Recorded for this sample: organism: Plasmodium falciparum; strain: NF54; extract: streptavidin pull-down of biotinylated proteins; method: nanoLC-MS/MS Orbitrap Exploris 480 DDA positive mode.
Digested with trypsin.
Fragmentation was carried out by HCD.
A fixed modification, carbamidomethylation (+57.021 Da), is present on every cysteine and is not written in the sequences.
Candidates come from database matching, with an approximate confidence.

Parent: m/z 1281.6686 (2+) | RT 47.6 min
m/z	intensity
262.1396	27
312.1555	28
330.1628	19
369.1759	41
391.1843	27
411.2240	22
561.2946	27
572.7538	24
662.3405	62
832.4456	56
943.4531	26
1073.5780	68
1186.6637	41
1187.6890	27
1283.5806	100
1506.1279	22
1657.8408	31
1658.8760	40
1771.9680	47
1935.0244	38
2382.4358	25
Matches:
1. LESVAEYIENDLILQGITGIEDK (confidence 90%)
Modified residues: none | Cleavages seen: 9 of 22 | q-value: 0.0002 | Observed mass: 2561.323 Da | Stretches of unproven order: L1-S3, V4-I8, E9-L12, L14-Q15, G16-I17, G19-I20, D22-K23
Peak labels: y10 1073.5780, y6 662.3405, y8 832.4456, y11 1186.6637, y15 1657.8408, b3-H2O 312.1555, y2 262.1396, y3 391.1843, y5 561.2946, b4-H2O 411.2240, b3 330.1628